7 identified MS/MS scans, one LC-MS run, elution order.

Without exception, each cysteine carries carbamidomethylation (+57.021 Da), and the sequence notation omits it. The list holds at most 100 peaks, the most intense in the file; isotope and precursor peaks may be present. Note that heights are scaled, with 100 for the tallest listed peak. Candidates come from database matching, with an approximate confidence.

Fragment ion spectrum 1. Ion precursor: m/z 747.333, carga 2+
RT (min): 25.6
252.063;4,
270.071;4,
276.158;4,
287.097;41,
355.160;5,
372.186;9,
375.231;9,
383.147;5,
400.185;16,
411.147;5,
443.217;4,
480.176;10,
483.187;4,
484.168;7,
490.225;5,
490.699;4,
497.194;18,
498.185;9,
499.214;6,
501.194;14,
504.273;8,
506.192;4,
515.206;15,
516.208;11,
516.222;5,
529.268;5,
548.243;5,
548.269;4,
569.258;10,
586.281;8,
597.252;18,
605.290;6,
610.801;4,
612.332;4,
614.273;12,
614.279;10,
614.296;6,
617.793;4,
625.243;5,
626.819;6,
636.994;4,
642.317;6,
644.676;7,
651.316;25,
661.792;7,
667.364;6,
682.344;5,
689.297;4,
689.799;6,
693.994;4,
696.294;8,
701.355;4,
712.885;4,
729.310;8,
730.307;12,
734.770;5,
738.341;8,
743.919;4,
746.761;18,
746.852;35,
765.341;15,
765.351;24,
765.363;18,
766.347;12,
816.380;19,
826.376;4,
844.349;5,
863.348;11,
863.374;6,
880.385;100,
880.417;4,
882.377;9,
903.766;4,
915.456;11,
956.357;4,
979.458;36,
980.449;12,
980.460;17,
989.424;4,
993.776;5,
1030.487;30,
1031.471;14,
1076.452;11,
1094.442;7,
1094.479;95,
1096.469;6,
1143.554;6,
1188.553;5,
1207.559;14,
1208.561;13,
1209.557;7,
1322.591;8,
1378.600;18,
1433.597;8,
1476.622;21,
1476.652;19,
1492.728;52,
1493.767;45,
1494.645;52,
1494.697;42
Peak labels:
375.231,y3
504.273,y4
651.316,y5
765.351,y6
880.385,y7
979.458,y8
490.225,y8^2
1094.479,y9
1207.559,y10
1322.591,y11
661.792,y11^2
287.097,b3
400.185,b4
515.206,b5
614.279,b6
729.310,b7
701.355,y6-CH4SO
816.380,y7-CH4SO
863.348,y7-NH3
915.456,y8-CH4SO
1076.452,y9-H2O
270.071,b3-NH3
497.194,b5-H2O
498.185,b5-NH3
597.252,b6-NH3
372.186,a4
586.281,a6
516.208,b5 13C
980.460,y8 13C
1208.561,y10 13C
1209.557,y10 13C2
Candidates, best first:
1) NGDIDVDNM[Oxidation]EVTR (confidence 99%)
Bond coverage: 9 of 12
Neutral mass: 1492.651 Da
Residues the ladder does not order: N1-G2, V11-R13

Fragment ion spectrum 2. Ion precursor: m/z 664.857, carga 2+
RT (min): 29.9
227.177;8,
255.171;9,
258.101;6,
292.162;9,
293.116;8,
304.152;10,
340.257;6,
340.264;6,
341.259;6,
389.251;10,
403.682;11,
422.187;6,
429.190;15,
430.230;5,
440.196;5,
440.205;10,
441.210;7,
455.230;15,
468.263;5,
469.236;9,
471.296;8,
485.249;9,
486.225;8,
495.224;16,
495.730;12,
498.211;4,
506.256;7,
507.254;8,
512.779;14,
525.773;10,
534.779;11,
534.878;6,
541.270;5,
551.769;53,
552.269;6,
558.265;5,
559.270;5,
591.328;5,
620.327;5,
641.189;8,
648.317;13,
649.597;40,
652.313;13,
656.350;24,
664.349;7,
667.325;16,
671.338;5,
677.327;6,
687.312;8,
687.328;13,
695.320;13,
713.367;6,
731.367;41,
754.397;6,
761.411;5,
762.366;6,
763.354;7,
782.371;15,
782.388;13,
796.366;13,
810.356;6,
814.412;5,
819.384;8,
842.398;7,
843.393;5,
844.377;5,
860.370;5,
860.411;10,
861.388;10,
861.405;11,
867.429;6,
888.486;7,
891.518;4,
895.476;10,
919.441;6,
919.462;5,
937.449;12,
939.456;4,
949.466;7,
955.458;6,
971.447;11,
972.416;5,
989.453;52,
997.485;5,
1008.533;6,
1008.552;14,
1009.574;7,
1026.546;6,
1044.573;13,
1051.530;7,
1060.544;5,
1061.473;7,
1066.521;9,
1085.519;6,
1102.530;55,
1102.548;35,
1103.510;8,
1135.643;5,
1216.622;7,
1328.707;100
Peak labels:
440.205,y3
731.367,y5
860.411,y6
989.453,y7
495.224,y7^2
1102.530,y8
551.769,y8^2
227.177,b2
340.257,b3
761.411,b6
1026.546,b8
842.398,y6-H2O
422.187,y6-NH3^2
971.447,y7-H2O
972.416,y7-NH3
486.225,y7-H2O^2
1085.519,y8-NH3
1008.552,b8-H2O
656.350,precursor-NH3^2
1328.707,precursor
558.265,int(EYKH)
495.730,y7^2 13C
552.269,y8^2 13C
Candidates, best first:
1) IILEEYKHHF (confidence 99%)
Bond coverage: 7 of 9
Neutral mass: 1327.699 Da
Residues the ladder does not order: H9-F10

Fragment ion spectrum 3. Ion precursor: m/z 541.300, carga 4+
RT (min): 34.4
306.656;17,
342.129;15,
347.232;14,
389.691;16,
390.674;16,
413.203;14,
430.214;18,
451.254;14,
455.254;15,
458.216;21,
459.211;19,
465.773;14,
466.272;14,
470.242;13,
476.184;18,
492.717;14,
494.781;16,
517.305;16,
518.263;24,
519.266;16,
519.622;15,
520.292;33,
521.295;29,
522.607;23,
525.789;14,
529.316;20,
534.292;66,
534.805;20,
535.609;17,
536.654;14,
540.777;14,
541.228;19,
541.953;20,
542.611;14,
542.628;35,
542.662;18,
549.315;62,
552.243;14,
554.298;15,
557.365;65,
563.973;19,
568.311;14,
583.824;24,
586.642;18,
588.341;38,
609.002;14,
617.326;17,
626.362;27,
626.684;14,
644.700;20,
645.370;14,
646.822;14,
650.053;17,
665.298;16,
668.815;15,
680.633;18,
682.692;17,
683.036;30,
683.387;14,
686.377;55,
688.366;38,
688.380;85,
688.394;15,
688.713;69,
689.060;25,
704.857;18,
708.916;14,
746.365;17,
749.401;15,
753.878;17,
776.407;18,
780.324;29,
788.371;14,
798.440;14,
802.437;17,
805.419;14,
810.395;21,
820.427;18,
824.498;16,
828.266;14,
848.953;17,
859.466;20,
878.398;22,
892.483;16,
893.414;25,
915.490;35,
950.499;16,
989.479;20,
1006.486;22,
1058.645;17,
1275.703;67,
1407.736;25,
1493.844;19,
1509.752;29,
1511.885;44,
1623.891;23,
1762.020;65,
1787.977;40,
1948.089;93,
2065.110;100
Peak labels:
347.232,y3
557.365,y5
529.316,y9^2
1511.885,y13
1762.020,y15
626.362,y16^3
1948.089,y17
688.380,y18^3
617.326,b11^2
1493.844,y13-H2O
342.129,int(DEP)
688.713,y18^3 13C
Candidates, best first:
1) VDADHINNLIKKDEPIISK (confidence 95%)
Bond coverage: 9 of 18
Neutral mass: 2161.171 Da
Residues the ladder does not order: H5-I6, N7-I10, K12-E14, P15-I16, I17-K19

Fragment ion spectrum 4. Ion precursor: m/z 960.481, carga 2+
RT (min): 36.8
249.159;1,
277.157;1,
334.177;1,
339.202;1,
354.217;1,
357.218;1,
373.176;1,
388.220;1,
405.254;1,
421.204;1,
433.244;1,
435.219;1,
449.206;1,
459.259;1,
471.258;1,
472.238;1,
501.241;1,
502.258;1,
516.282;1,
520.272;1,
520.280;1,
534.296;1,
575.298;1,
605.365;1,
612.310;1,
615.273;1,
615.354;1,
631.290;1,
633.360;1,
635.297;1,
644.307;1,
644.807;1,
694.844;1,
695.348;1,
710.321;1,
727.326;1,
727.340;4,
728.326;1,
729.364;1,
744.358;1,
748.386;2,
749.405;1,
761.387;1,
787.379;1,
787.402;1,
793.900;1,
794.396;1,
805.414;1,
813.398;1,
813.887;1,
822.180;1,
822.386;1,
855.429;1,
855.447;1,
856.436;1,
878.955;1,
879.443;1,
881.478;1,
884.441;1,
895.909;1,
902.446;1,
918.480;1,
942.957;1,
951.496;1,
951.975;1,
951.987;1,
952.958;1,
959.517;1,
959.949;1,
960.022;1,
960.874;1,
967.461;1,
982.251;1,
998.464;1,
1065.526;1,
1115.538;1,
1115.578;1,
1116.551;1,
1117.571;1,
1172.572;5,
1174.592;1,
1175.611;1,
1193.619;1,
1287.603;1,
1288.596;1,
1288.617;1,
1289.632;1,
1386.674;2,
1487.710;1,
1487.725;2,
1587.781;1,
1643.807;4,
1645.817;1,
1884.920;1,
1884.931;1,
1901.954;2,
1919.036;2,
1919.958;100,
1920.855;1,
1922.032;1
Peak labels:
501.241,y3
727.340,y5
855.429,y6
1172.572,y9
1287.603,y10
644.307,y10^2
1386.674,y11
1487.725,y12
744.358,y12^2
793.900,y13^2
1643.807,y14
878.955,y15^2
277.157,b2
334.177,b3
433.244,b4
534.296,b5
633.360,b6
748.386,b7
805.414,b8
1065.526,b10
1193.619,b11
710.321,y5-NH3
635.297,y10-H2O^2
813.398,y14-H2O^2
813.887,y14-NH3^2
516.282,b5-H2O
615.354,b6-H2O
787.402,b8-H2O
1175.611,b11-H2O
249.159,a2
605.365,a6
951.975,precursor-NH3^2
1919.958,precursor
644.807,y10^2 13C
794.396,y13^2 13C
1288.596,y10 13C
1288.617,y10 13C
Candidates, best first:
1) YIGVTVDGPYKPEYYR (confidence 90%)
Bond coverage: 11 of 15
Neutral mass: 1918.947 Da
Residues the ladder does not order: P9-Y10, P12-E13, Y14-R16

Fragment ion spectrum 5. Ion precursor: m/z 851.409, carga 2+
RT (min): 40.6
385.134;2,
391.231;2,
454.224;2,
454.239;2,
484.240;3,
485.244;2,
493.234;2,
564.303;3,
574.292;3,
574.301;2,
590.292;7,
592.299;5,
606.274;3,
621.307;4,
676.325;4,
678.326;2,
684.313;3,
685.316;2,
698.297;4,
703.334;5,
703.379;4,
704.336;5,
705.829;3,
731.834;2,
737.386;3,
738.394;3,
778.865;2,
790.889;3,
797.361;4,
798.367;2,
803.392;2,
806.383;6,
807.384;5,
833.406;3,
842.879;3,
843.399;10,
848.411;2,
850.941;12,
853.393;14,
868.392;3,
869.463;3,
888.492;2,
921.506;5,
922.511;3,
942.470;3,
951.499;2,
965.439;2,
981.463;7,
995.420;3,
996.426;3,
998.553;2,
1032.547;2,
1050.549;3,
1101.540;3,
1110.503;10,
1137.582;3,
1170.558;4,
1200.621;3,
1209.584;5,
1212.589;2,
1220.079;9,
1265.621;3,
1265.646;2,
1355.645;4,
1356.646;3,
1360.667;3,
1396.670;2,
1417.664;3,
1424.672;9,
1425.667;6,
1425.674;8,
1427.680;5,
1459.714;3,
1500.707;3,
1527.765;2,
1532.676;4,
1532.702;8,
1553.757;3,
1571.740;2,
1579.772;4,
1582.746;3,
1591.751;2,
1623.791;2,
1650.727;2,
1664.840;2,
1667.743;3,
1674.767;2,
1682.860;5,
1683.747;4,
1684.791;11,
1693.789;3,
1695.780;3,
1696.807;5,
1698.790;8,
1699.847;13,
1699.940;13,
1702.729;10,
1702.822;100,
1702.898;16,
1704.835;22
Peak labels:
590.292,y5
703.379,y6
981.463,y8
1110.503,y9
1209.584,y10
493.234,b4
592.299,b5
848.411,y7-H2O
574.292,b5-H2O
703.334,b6-H2O
564.303,a5
842.879,precursor-NH3^2
704.336,b6-H2O 13C
Candidates, best first:
1) LSEYVEDYINTAER (confidence 90%)
Bond coverage: 5 of 13
Neutral mass: 1700.803 Da
Residues the ladder does not order: L1-Y4, D7-Y8, N10-R14

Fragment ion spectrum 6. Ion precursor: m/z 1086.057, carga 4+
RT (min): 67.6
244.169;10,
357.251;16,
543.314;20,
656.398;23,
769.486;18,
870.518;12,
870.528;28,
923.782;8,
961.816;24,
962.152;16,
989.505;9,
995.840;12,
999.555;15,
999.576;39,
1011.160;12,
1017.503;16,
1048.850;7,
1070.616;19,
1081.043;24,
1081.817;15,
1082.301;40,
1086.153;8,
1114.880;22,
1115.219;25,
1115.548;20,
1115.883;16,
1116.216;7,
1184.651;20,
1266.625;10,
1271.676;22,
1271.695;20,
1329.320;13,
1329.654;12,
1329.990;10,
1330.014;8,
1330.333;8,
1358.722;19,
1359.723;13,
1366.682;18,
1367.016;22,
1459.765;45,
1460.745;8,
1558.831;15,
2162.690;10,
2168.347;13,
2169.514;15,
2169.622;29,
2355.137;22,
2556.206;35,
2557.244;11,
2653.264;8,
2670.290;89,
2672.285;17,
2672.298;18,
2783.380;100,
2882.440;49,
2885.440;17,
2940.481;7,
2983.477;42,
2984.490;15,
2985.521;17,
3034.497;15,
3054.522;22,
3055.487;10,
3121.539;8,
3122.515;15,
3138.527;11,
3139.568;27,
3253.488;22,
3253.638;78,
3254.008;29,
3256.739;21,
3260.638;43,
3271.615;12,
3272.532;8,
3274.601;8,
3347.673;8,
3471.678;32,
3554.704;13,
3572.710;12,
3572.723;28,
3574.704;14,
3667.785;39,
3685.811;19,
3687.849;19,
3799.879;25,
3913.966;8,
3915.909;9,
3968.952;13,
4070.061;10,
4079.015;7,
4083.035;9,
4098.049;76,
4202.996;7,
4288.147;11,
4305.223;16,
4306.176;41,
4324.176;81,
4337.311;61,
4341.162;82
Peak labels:
244.169,y2
357.251,y3
543.314,y5
656.398,y6
769.486,y7
870.528,y8
999.576,y9
1070.616,y10
1184.651,y11
1271.676,y12
1358.722,y13
1459.765,y14
1558.831,y15
2355.137,b21
2557.244,b23
2670.290,b24
2783.380,b25
2882.440,b26
2983.477,b27
3271.615,b30
1114.880,b31^3
3471.678,b32
3572.723,b33
3685.811,b34
3913.966,b36
4098.049,b38
1366.682,b38^3
2653.264,b24-NH3
3139.568,b29-H2O
3253.638,b30-H2O
3554.704,b33-H2O
3667.785,b34-H2O
4070.061,a38
1081.817,precursor-NH3^4
1115.219,b31^3 13C
1115.548,b31^3 13C2
1115.883,b31^3 13C3
1359.723,y13 13C
1367.016,b38^3 13C
2984.490,b27 13C
Candidates, best first:
1) EKHPNALVATYINCNAETKAESDIIVTSSNAETIIDALPK (confidence 90%)
Bond coverage: 17 of 39
Neutral mass: 4340.199 Da
Residues the ladder does not order: E1-E21, S22-D23, P39-K40

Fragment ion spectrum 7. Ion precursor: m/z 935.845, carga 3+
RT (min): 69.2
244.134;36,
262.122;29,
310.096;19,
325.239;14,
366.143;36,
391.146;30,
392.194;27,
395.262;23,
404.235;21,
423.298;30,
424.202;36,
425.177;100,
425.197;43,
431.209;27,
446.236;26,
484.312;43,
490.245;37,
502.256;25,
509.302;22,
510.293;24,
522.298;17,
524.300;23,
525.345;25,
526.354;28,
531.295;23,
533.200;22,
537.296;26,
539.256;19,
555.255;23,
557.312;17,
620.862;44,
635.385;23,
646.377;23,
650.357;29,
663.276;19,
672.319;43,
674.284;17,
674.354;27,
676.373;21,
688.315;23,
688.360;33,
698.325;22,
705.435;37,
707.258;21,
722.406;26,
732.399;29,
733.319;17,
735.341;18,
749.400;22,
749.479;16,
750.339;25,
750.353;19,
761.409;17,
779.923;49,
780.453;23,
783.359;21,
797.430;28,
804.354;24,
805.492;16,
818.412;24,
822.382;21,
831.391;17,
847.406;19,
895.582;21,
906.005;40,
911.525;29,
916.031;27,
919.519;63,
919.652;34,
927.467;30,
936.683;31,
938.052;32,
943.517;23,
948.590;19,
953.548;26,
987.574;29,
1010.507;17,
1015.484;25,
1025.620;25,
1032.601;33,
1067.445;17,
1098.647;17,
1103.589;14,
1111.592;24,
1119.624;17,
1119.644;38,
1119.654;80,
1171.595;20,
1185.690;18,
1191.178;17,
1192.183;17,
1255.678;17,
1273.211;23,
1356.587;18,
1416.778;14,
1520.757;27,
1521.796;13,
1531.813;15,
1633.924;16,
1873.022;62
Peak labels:
705.435,y6
919.519,y8
1032.601,y9
1119.644,y10
1191.178,y22^2
262.122,b2
425.177,b3
750.339,b6
847.406,b7
733.319,b6-NH3
Candidates, best first:
1) NFYPDLPIIVISGQESIDVAINFLK (confidence 90%)
Bond coverage: 8 of 24
Neutral mass: 2804.513 Da
Residues the ladder does not order: N1-F2, P4-L6, I8-E15, D18-V19, A20-K25

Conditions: The sample was taken from Chryseobacterium nematophagum. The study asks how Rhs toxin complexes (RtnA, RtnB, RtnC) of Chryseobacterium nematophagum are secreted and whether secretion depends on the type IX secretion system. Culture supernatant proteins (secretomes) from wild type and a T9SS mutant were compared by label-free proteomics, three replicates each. Sample details: material: culture supernatant (secreted proteins); time: overnight culture; extract: TCA precipitation. Digestion: trypsin. Source instrument: timsTOF HT.